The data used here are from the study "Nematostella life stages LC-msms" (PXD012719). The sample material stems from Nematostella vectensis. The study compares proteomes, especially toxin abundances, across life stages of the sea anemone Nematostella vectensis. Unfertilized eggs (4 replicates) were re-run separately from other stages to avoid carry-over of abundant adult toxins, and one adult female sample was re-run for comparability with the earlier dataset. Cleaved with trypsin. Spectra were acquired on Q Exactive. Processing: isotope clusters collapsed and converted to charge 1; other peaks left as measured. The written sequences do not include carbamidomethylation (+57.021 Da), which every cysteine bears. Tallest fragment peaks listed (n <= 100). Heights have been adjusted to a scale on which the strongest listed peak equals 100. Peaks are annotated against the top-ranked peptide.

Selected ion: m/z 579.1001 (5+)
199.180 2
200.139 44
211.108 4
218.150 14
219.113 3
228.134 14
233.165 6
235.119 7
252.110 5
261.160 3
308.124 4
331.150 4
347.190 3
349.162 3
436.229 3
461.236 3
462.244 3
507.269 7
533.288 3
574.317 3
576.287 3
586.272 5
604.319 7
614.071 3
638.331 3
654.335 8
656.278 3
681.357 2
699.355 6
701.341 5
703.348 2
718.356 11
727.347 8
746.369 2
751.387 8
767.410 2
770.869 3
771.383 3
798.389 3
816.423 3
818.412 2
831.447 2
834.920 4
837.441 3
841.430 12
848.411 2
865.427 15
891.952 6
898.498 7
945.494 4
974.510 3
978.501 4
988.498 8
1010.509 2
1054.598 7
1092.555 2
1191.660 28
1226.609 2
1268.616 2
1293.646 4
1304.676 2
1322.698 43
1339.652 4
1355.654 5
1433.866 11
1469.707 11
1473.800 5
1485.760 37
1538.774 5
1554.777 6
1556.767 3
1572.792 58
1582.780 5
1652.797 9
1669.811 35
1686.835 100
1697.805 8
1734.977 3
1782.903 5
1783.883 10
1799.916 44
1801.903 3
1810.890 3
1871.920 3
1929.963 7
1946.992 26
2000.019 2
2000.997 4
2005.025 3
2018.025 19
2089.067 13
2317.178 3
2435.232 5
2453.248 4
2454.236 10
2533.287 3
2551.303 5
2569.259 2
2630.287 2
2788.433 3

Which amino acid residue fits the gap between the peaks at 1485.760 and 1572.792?
That is a gap of 87.032, so it matches serine (S) (residue mass 87.032).

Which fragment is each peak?
1686.835 y14, 1572.792 y13, 200.139 a2, 1799.916 y15, 1322.698 y11, 1485.760 y12, 1669.811 y14-NH3, 1191.660 y10, 1946.992 y16, 2018.025 y17, 228.134 b2, 218.150 y2, 2089.067 y18, 2454.236 y21 M+1, 988.498 b17-H2O++, 1054.598 y9, 898.498 y8, 604.319 internal PHNLAA, 1929.963 y16-NH3, 235.119 internal PH, 233.165 internal FL-CO, 891.952 y15-NH3++, 1554.777 y13-H2O, 2435.232 y21-H2O, 1782.903 y15-NH3, 252.110 internal HN, 945.494 b9, 2000.997 y17-NH3, 211.108 b2-NH3, 2453.248 y21, 834.920 y14-H2O++, 219.113 internal AF, 462.244 internal INPH, 436.229 internal HNLA, 576.287 b5, 461.236 y4, 347.190 y3, 2533.287 y22-NH3, 261.160 internal FL, 574.317 y5, 349.162 internal NPH, 1304.676 y11-H2O, 1092.555 b10, 818.412 y21+++, 681.357 internal PNILNE, 2000.019 y17-H2O

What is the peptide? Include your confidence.
NINPHNLAAFLNSYMHRPNILNEAK [secure]